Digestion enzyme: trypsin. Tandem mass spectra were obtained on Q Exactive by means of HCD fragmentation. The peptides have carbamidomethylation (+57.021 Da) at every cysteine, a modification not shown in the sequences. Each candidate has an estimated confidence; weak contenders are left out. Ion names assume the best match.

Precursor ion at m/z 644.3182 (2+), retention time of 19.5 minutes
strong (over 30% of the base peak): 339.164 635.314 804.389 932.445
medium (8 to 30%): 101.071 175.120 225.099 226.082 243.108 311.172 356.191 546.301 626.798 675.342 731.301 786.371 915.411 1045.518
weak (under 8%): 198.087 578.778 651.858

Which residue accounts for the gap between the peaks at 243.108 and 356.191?
The spacing of 113.083 matches leucine or isoleucine (L/I), whose residue mass is 113.084.

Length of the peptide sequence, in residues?
It contains 9 residues.

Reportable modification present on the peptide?
Yes, this peptide carries a diglycine remnant of ubiquitin on K7.

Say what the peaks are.
175.120: y1, 546.301: y3, 675.342: y4, 804.389: y5, 932.445: y6, 1045.518: y7, 243.108: b2, 356.191: b3, 786.371: y5-H2O, 915.411: y6-NH3, 225.099: b2-H2O, 226.082: b2-NH3, 339.164: b3-NH3, 101.071: a1, 635.314: parent-H2O++

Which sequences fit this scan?
QNLQEEK(gg)ER
ID confidence: very strong

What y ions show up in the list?
y1, y3, y4, y5, y6 and y7.

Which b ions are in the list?
b2 and b3.